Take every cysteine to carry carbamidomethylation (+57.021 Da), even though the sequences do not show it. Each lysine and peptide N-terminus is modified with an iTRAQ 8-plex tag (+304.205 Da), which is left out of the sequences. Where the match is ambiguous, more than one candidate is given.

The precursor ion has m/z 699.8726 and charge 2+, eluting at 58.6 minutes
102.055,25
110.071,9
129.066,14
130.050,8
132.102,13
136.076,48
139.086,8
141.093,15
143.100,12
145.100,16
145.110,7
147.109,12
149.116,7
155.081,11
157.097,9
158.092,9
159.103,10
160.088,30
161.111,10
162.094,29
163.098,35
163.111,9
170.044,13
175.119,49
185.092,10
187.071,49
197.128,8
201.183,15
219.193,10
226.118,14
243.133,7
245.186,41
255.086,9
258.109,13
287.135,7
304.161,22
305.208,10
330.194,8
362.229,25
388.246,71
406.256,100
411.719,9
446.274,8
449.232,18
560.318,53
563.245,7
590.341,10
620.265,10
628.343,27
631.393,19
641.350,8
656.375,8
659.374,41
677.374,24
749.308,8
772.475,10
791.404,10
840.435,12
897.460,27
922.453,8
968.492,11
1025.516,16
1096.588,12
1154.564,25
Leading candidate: TPSSYGAGELL
How sure: almost certain, 99%
Modifications: only the fixed ones
Cleavages seen: 9 of 10
Species: Homo sapiens
Assigned peaks:
mz,ion
102.055,immonium E
132.102,y1
136.076,immonium Y
245.186,y2
258.109,int(AGE)
406.256,b1
563.245,int(PSSYGA)
590.341,b3
659.374,b4-H2O
677.374,b4
840.435,b5
897.460,b6
968.492,b7
1025.516,b8
1154.564,b9

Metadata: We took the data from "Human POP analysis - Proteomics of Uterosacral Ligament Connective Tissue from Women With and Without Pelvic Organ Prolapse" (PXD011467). Taxonomy: Homo sapiens. Enzymatic digestion was performed using trypsin. The instrument used was Q Exactive.